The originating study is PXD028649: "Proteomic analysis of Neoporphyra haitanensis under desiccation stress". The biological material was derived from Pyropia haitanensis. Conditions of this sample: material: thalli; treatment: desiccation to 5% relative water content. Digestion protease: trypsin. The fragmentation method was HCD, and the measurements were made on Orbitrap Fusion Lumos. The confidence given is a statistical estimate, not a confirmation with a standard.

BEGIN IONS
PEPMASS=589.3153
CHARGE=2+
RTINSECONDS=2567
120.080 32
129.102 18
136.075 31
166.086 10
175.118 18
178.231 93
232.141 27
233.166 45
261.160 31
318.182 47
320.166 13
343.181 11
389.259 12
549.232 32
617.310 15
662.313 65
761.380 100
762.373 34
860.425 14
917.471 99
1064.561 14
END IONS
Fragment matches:
* 175.12 = y1 +R
* 232.14 = y2 +G
* 549.23 = y5 +SDD
* 662.31 = y6 +I
* 761.38 = y7 +V
* 917.47 = y9 +GV
* 261.16 = b2 +LF
* 318.18 = b3 +G
* 233.17 = a2
* 120.08 = imm. F
Ranking:
1. LFGVVISDDGR, probability 99%
Elemental formula: C52H84N14O17
Precursor mass error: +1.8 ppm
Bond coverage: 7 of 10
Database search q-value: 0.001
Protein: Uncharacterized protein (I4F81_002158, A0ACC3BNJ2)
Neutral mass: 1176.616 Da
Order not fixed by the main ion series: L1-F2, S7-D9